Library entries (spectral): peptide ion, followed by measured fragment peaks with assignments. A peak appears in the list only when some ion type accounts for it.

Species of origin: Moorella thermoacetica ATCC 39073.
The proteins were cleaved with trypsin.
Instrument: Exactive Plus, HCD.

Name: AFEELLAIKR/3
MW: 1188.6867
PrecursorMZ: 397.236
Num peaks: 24
84.045 6 imm(E-H2O)
84.081 25 imm(K-NH3)
86.097 50 imm(L/I)
102.055 8 imm(E)
120.081 100 imm(F)
175.119 21 y1
191.118 47 a2
219.112 9 b2
231.097 7 int(EE-CO)
241.082 6 int(EE-H2O)
249.123 8 int(FE-CO)
259.092 15 int(EE)
277.118 7 int(FE)
300.712 7 y5++
303.213 8 y2
357.254 5 y6++
412.770 8 y7-H2O++
416.297 12 y3
477.292 15 y8-H2O++
486.298 6 y8++
487.335 36 y4
600.418 22 y5
713.502 13 y6
842.545 6 y7
Estimated confidence: 99%

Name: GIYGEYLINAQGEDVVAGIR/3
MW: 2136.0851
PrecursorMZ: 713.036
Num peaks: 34
158.092 13 y1-NH3
171.112 15 b2
175.119 35 y1
186.087 13 int(NA)
187.071 11 int(GE)
200.102 7 int(AQ)
200.139 8 int(IN-CO)
221.091 9 int(YG)
228.134 16 int(IN)
249.159 8 int(IY-CO)
277.154 11 int(IY)
299.171 9 int(INA)
314.143 8 int(NAQ)
334.175 8 b3
345.224 32 y3
350.134 34 int(YGE)
416.261 51 y4
463.218 13 int(IYGE)
492.243 9 a5
513.196 7 int(YGEY)
513.272 10 y10-H2O++
515.329 74 y5
520.238 7 b5
614.398 37 y6
683.298 12 b6
729.424 49 y7
796.384 16 b7
858.465 19 y8
915.487 100 y9
1025.532 7 y10-H2O
1026.520 18 y10-NH3
1043.546 23 y10
1114.586 19 y11
1228.623 23 y12
Estimated confidence: 99%

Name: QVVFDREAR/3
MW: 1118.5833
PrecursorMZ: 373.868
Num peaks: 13
84.045 26 imm(E-H2O)
101.071 9 a1
112.087 14 imm(R-NH3)
120.081 100 imm(F)
175.119 38 y1
200.140 10 a2
210.124 13 b2-H2O
246.156 22 y2
266.153 34 y4++
323.667 32 y5++
367.864 54 prec-H2O+++
397.201 67 y6++
446.735 63 y7++
Estimated confidence: 99%